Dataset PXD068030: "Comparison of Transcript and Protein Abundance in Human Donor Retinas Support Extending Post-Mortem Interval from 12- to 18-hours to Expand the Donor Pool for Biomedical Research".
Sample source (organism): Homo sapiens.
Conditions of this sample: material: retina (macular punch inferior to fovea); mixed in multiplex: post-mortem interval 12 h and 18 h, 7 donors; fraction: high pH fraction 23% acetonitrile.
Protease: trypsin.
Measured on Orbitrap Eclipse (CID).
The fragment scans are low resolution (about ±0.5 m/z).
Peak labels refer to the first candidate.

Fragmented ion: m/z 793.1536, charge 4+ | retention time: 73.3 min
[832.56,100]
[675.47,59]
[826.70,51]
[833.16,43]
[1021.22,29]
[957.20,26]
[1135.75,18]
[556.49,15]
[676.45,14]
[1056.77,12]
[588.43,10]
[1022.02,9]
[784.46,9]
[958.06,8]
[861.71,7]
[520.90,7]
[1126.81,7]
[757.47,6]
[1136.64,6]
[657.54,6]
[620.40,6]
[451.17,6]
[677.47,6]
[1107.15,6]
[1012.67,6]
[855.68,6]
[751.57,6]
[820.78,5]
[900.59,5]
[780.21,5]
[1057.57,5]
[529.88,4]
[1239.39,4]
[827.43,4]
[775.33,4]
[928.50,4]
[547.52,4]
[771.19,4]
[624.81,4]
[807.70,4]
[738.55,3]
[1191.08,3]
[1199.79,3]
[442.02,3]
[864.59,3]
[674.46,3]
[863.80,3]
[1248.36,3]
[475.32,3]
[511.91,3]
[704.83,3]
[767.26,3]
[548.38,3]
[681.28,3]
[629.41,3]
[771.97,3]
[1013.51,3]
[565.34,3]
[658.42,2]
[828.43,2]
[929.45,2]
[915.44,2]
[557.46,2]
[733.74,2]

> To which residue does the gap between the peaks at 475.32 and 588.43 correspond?
The difference is 113.11, which corresponds to leucine or isoleucine (L/I), residue mass 113.08.

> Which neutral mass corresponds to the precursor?
3168.585 Da [(m/z − 1.00728) × 4].

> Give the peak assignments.
y15++ 928.50; y16++ +G 957.20; y17++ +Q 1021.22; y18++ +A 1056.77; y19++ +T 1107.15; y20++ +G 1135.75; y21++ +Q 1199.79; y22+++ +P 832.56; b2 +[+304.2071]-VA 475.32; b3 +L 588.43; b4 +S 675.47; b6 +PQ 900.59; y22-H2O+++ 826.70; b4 iso1 676.45

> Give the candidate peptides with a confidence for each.
[+304.2071]-VALSPQGTAQGELFLDDGHTFNYQTR
Reliability: firm, 99%

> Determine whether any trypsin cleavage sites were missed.
No missed cleavages.

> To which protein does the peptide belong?
Neutral alpha-glucosidase AB (GANAB, Q14697), residues 832 to 857.